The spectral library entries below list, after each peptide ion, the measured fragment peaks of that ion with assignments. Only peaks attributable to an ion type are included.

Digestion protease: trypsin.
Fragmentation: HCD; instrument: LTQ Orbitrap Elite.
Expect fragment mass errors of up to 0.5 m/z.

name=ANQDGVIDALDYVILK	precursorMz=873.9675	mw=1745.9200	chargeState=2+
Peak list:
260.20 , 49 = y2
373.28 , 81 = y3
486.39 , 49 = b5
585.10 , 61 = b6
635.48 , 100 = y5
750.61 , 58 = y6
863.57 , 45 = y7
934.53 , 71 = y8
1049.59 , 99 = y9
1050.55 , 64 = y9 13C
1162.61 , 86 = y10
1318.88 , 52 = y12
1433.92 , 55 = y13
END
How sure: confident, 99%

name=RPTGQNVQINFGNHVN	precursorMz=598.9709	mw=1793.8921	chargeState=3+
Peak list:
254.19 , 14 = b2
327.81 , 37 = b6^2+
369.21 , 14 = y3
377.32 , 64 = b7^2+
384.25 , 13 = a4
441.43 , 40 = b8^2+
497.90 , 24 = b9^2+
540.32 , 62 = y5 or b5
555.24 , 18 = b15^3+ or b10^2+
628.49 , 12 = y11^2+ or b11^2+
654.38 , 100 = b6
655.34 , 33 = b6 13C
669.34 , 16 = y6-18
687.32 , 32 = y6
688.36 , 11 = y6 13C
725.44 , 13 = a7
753.45 , 45 = b7
754.47 , 23 = b7 13C
782.52 , 14 = b14^2+
801.43 , 52 = y7
802.41 , 23 = y7 13C
881.50 , 61 = b8
882.50 , 29 = b8 13C
897.48 , 11 = y8-17
914.50 , 37 = y8
915.46 , 21 = y8 13C
1025.53 , 22 = y9-17
1042.55 , 17 = y9
1043.61 , 11 = y9 13C
END
How sure: confident, 99%

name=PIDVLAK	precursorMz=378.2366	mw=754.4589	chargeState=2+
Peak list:
86.03 , 100 = imm L/I
129.06 , 67 = y1-18
147.15 , 66 = y1
183.12 , 97 = a2
211.07 , 18 = b2
218.16 , 38 = y2
326.22 , 47 = b3
331.20 , 37 = y3
425.31 , 21 = b4
430.25 , 17 = y4
545.35 , 55 = y5
546.34 , 10 = y5 13C
658.44 , 43 = y6
659.36 , 14 = y6 13C
END
How sure: confident, 99%

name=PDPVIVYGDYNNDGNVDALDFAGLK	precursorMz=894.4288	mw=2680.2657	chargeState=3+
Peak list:
213.13 , 15 = b2
310.25 , 43 = b3
317.21 , 15 = y3
381.19 , 19 = a4
388.31 , 16 = y4
409.18 , 80 = b4
410.12 , 15 = b4 13C
494.31 , 21 = a5
522.34 , 72 = b5
523.40 , 27 = b5 13C
535.31 , 28 = y5
621.37 , 70 = b6
622.43 , 19 = b6 13C
650.37 , 29 = y6
651.43 , 16 = y6 13C
724.89 , 14 = y14^2+
763.49 , 28 = y7
764.49 , 18 = y7 13C
784.42 , 48 = b7
785.42 , 12 = b7 13C
834.51 , 34 = y8
835.36 , 14 = y8 13C
949.51 , 100 = y9
950.49 , 69 = y9 13C
956.40 , 12 = b9
1031.23 , 31 = y19^2+
1048.54 , 25 = y10
1049.67 , 18 = y10 13C
1162.57 , 14 = y11
1219.75 , 17 = y12
1334.68 , 23 = y13
1335.69 , 22 = y13 13C
1448.77 , 15 = y14
END
How sure: confident, 99%